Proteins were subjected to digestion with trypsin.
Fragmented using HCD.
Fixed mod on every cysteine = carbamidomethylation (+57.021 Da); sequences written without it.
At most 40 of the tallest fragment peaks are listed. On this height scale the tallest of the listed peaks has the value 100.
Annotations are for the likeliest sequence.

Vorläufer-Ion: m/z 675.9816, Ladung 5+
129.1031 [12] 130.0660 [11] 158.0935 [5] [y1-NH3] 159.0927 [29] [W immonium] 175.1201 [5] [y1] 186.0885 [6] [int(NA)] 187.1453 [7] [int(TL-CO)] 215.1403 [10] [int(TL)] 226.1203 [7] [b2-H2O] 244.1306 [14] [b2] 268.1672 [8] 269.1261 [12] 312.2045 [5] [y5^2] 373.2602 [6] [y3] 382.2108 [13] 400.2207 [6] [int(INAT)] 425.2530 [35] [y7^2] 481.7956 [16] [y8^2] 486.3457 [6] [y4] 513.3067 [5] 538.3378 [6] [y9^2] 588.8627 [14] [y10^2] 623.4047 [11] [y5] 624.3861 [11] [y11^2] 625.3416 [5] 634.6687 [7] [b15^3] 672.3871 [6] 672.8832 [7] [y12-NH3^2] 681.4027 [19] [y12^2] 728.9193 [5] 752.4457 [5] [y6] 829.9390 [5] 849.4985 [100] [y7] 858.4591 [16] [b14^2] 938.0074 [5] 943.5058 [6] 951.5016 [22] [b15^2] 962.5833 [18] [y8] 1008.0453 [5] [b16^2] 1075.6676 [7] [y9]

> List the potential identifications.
{"KDPKFEELQKVLMEWINATLLPEHIVVR": 0.99}

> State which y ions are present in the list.
y1, y3, y4, y5, y6, y7, y8, y9, y10, y11 and y12.

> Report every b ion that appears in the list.
b2, b14, b15 and b16.

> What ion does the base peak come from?
Ion y7 is the peak at m/z 849.4985: the last 7 residues (PEHIVVR), charge 1+.

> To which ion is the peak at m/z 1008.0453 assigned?
Identity of m/z 1008.0453: b16^2 - the first 16 residues (KDPKFEELQKVLMEWI), charge 2+.